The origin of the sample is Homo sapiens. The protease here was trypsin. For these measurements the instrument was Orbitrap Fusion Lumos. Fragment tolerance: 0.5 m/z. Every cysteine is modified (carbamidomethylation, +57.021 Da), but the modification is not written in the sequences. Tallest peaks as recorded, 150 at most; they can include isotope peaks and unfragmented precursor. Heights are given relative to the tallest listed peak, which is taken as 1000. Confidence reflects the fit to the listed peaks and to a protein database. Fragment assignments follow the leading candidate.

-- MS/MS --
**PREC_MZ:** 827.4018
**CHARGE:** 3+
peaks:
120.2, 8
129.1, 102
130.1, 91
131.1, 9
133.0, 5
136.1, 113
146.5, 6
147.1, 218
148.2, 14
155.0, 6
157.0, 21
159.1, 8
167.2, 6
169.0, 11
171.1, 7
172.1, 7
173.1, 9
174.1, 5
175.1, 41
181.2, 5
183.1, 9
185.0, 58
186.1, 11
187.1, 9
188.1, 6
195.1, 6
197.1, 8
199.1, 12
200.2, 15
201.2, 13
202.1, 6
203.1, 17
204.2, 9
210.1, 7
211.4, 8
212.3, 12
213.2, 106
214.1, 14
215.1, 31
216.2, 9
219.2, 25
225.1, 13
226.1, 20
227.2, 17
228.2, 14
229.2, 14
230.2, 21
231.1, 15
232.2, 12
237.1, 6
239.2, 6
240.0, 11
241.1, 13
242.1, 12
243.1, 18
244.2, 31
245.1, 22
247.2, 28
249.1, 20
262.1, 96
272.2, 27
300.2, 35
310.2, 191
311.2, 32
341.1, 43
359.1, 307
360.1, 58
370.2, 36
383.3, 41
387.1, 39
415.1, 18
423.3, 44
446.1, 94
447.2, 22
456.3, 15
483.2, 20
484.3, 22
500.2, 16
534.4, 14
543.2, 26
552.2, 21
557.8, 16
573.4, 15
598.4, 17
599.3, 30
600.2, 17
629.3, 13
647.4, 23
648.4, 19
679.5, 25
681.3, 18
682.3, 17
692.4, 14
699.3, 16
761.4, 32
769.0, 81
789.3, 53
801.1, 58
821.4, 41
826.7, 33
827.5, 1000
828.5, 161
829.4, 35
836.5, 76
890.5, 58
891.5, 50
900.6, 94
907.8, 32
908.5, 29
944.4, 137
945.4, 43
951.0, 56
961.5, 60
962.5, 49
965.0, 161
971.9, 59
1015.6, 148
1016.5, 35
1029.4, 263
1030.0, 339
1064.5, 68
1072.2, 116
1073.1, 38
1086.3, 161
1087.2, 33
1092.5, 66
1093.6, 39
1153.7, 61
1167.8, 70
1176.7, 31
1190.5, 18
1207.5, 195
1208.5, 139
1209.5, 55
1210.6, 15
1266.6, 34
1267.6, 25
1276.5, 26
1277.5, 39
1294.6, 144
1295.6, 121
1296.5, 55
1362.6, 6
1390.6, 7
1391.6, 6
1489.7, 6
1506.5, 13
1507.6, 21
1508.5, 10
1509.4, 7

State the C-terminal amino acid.
Lysine, K.

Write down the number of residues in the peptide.
21 residues.

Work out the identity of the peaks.
147.1 y1+; 310.2 y2+; 423.3 y3+; 681.3 y5+; 769.0 y13++; 789.3 y20+++; 272.2 b2+; 387.1 b3+; 500.2 b4+; 599.3 b5+; 300.2 b5++; 944.4 b8+; 679.5 b12++; 801.1 b14++; 836.5 b15++; 900.6 b16++; 965.0 b17++; 1029.4 b18++; 1086.3 b19++; 1167.8 b20++; 129.1 y1-H2O+; 370.2 b3-NH3+; 483.2 b4-NH3+; 244.2 a2+; 359.1 a3+; 821.4 parent-H2O+++; 136.1 imm(Y); 945.4 b8+ iso1

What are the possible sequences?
{"DRDLVTEDTGVRNEAQEEIYK": "99%"}

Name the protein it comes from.
Nucleolar GTP-binding protein 2 (GNL2, Q13823), residues 179 to 199.